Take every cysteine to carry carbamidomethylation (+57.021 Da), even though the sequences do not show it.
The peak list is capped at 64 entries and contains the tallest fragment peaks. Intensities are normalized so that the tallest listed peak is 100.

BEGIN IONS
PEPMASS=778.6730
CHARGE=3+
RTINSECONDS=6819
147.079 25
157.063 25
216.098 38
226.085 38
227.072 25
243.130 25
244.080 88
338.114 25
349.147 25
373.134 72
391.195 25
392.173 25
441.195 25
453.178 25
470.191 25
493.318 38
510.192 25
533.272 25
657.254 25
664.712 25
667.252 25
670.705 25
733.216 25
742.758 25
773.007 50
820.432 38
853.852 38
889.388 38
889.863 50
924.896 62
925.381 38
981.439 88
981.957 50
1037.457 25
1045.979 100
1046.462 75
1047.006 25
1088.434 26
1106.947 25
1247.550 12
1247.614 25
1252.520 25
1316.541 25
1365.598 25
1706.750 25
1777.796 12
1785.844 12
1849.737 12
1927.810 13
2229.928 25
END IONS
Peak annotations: 216.10 [a_2] | 226.09 [b_2-H2O] | 373.13 [b_3] | 391.20 [int. NYL] | 667.25 [y_5] | 773.01 [p-NH3 3+] | 853.85 [y_13 2+] | 889.39 [y_14 2+] | 924.90 [y_15 2+] | 981.44 [y_16 2+] | 1037.46 [y_17-NH3 2+] | 1045.98 [y_17 2+] | 1252.52 [y_10-CH4SO] | 1316.54 [y_10]
ID: NEELAANYLLDHM(ox)HEFEDQ
Assignment confidence: 90%
Modified residues: oxidation on M13; Chemical formula: C100H144N26O37S; Calculated monoisotopic mass: 2332.9906 Da; Precursor mass error: +2.8 ppm; Backbone bonds with an ion: 7 of 18; Neutral mass: 2332.997 Da

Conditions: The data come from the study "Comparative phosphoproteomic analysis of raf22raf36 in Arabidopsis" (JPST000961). The sample comes from Arabidopsis thaliana. Proteolysis was carried out with trypsin. Measurements were performed with TripleTOF 5600 as the instrument.